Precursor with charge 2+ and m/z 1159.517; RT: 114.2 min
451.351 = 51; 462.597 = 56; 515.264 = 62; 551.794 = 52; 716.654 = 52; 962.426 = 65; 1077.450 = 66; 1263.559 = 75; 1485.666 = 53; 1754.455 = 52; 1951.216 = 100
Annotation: {"515.26": "y4", "962.43": "y8", "1077.45": "y9 +D", "1263.56": "y10 +W"}
Best match: GLGEMNPDQLWDTTMNPENR
Confidence: toss-up

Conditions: Sample species: Haloferax volcanii. The study maps the protein-protein interaction network of archaeal translation initiation factors and RNA polymerase subunits in Haloferax volcanii. N-terminally His6-tagged baits were overproduced in deletion or wild-type strains, affinity isolated under high salt, and co-isolated proteins identified by LC-MS/MS, with DHFR-overproducing and empty-vector strains as negative controls, in three biological replicates. Sample details: material: cytoplasmic extract, nickel affinity eluate; extract: His6-tag co-affinity isolation, tryptic digest. Digested with trypsin. MS/MS on LTQ Orbitrap Velos, fragmentation by HCD.